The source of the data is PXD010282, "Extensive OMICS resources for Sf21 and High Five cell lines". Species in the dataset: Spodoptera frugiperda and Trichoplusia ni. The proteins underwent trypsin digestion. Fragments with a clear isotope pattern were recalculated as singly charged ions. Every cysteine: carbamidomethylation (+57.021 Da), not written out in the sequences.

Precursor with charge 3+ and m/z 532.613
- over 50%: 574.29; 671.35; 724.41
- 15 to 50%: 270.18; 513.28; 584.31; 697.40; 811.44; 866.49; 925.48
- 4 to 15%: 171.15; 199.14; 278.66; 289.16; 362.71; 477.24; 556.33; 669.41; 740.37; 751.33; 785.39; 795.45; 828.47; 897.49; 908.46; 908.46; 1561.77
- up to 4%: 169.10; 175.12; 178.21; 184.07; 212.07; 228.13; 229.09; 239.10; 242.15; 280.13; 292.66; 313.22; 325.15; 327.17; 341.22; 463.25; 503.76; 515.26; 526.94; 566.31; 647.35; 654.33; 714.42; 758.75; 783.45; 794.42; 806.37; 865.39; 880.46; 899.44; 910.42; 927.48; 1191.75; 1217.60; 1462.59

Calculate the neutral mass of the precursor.
Multiplying (m/z − 1.00728) by 3 gives a neutral mass of 1594.817 Da.

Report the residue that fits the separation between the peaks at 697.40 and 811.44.
They sit 114.04 apart, and that matches asparagine (N) (residue mass 114.04).

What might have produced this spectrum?
- RINEALNNPPTSGGR (prob. 0.99)

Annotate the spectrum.
* 671.35 = y7
* 574.29 = y6
* 925.48 = b8
* 584.31 = b5
* 811.44 = b7
* 697.40 = b6
* 513.28 = b4
* 897.49 = a8
* 289.16 = y3
* 477.24 = y5
* 785.39 = y8
* 669.41 = a6
* 908.46 = b8-NH3
* 526.94 = precursor-NH3³⁺
* 794.42 = b7-NH3
* 899.44 = y9
* 175.12 = y1
* 229.09 = NN internal
* 463.25 = b8²⁺
* 783.45 = a7
* 327.17 = y7-H2O²⁺
* 228.13 = IN internal
* 292.66 = b5²⁺
* 566.31 = b5-H2O

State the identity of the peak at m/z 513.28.
m/z 513.28: b4, the first 4 residues (RINE), charge 1+.

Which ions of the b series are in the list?
b4, b5, b6, b7 and b8.

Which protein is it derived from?
Proteasomal ubiquitin receptor ADRM1 homolog (SFRICE_000076, A0A2H1X332, Spodoptera frugiperda), residues 123 to 137; number of other genes with the same peptide: 3.